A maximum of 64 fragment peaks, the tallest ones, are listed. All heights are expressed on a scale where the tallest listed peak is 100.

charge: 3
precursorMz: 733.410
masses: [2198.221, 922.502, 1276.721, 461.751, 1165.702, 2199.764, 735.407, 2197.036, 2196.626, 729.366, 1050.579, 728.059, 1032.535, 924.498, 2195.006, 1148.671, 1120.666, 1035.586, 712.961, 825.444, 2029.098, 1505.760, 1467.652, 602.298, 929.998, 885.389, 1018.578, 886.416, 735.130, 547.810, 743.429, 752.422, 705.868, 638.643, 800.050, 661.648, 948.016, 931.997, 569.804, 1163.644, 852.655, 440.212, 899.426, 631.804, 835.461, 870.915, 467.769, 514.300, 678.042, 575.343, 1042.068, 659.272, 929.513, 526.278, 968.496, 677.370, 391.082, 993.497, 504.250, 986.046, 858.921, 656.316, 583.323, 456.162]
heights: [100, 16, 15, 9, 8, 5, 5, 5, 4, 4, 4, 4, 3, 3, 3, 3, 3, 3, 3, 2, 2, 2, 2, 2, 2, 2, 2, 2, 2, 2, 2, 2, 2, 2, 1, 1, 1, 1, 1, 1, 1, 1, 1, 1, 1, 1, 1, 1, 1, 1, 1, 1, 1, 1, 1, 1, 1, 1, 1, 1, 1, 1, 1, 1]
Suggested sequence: VAGLEHLK[+86.0368]TLQPELDALHK
How sure: 35%
Alternatives: none of these, 65%
Identified fragments: y8^2+ 461.751, b8^2+ 467.769, y5 583.323, y7 825.444, y8 922.502, y15^2+ 929.513, y16^2+ 986.046, y9-H2O 1032.535, b9 1035.586, b10 1148.671, y10 1163.644, b11 1276.721, precursor 2198.221

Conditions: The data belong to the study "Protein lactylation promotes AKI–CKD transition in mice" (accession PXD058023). organism=Mus musculus. Sample details: material: kidney. Enzyme used for proteolysis: trypsin. Acquisition instrument: timsTOF Pro. Processing: isotope clusters collapsed and converted to charge 1; other peaks left as measured.